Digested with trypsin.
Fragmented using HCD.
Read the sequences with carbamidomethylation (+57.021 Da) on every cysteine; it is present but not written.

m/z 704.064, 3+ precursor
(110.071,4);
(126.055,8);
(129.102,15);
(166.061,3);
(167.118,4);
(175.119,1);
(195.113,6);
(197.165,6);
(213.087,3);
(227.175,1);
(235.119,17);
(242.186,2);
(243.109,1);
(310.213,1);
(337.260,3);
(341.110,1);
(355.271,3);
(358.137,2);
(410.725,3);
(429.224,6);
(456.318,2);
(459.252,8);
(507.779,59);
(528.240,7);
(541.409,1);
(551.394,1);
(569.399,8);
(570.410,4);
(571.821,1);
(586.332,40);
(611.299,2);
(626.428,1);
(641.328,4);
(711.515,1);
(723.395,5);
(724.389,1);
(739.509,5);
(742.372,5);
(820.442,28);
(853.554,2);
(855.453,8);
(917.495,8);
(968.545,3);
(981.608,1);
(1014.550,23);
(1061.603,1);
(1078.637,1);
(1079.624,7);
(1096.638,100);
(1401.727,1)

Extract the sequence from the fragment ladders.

Precursor: m/z 704.064; charge: 3+; neutral mass: 2109.170 Da.

y series (read from the C-terminus; start 19.018, water plus a proton):
y1 175.119: +156.101 = R
y ion 586.332: +411.213 = a gap of unknown composition
y ion 723.395: +137.063 = H
y ion 820.442: +97.047 = P
y ion 917.495: +97.053 = P
y ion 1014.550: +97.055 = P
What is left from the last y ion to MH+: 1095.63 = a gap of unknown composition

b-ion ladder, read starting at the N-terminus, from a single proton (1.007):
b2 242.186: +241.179 = possibly K + L/I (order not shown)
b3 355.271: +113.085 = L/I
b4 456.318: +101.047 = T
b5 569.399: +113.081 = L/I
b6 626.428: +57.029 = G
b7 739.509: +113.081 = L/I
b8 853.554: +114.045 = N
b9 981.608: +128.054 = Q
b10 1096.638: +115.030 = D

The steps fix [gap 241.179]LTLGLNQDPPPH[gap 411.213]R, where a mass stands for residues that they leave open. L stands for leucine or isoleucine, which have the same mass.

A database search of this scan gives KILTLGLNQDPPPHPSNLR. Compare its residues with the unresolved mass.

241.179: KI, 241.179 by calculation
411.213: PSNL, 411.212 by calculation
The peptide's calculated mass is 2109.169 Da.

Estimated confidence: 99%
Explained peaks: 1096.638 b10 | 507.779 y9++ | 586.332 y5 | 820.442 y7 | 1014.550 y9 | 235.119 int PH | 459.252 y8++ | 569.399 b5 | 917.495 y8 | 195.113 int PP | 429.224 int PPPH | 739.509 b7 | 723.395 y6 | 110.071 immonium H | 167.118 int PP-CO | 410.725 y7++ | 355.271 b3 | 968.545 b18++ | 337.260 b3-H2O | 213.087 int DP | 358.137 int NQD | 456.318 b4 | 242.186 b2 | 853.554 b8 | 175.119 y1 | 551.394 b5-H2O | 626.428 b6 | 227.175 int IL | 541.409 a5 | 243.109 int NQ | 981.608 b9 | 711.515 a7 | 1078.637 b10-H2O